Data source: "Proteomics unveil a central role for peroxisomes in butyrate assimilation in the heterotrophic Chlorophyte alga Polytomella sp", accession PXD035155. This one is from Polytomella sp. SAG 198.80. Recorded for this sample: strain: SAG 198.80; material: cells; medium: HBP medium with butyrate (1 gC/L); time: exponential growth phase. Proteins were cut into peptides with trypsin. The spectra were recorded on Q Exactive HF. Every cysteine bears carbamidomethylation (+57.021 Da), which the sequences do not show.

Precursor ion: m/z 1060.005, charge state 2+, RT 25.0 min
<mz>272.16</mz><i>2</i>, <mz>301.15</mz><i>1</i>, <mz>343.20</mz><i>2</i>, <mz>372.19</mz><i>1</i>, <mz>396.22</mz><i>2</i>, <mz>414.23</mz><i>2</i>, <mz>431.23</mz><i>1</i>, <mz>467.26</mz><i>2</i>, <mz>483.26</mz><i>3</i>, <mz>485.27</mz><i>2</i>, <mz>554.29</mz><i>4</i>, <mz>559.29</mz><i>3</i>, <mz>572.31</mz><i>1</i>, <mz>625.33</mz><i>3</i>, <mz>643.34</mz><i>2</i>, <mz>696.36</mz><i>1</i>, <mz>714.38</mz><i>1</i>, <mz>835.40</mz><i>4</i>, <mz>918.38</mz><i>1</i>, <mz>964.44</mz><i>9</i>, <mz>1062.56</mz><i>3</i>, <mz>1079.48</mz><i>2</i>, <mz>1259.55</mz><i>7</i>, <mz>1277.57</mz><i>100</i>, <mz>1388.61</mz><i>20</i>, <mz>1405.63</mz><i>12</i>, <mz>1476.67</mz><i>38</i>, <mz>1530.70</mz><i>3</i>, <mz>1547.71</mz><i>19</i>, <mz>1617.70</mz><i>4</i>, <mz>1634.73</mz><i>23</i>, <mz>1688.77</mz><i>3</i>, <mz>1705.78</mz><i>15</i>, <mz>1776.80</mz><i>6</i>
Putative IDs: {"SALAAASAAQPTDEFEQAANR": "confident, 99%"}
Formula: C88H139N27O34 | Calculated mass: 2117.9978 Da | Cleavages seen: 13 of 20 | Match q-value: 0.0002
Ions assigned:
ion	m/z
b3	272.16
internal-AAAS	301.15
b4	343.20
b5-H2O	396.22
b5	414.23
y4	431.23
b6-H2O	467.26
b6	485.27
b7-H2O	554.29
y5	559.29
b7	572.31
b8-H2O	625.33
b8	643.34
b9-H2O	696.36
b9	714.38
y7	835.40
y8	964.44
y9	1079.48
y11-H2O	1259.55
y11	1277.57
y12-NH3	1388.61
y12	1405.63
y13	1476.67
y14	1547.71
y15-NH3	1617.70
y15	1634.73
b17	1688.77
y16	1705.78
y17	1776.80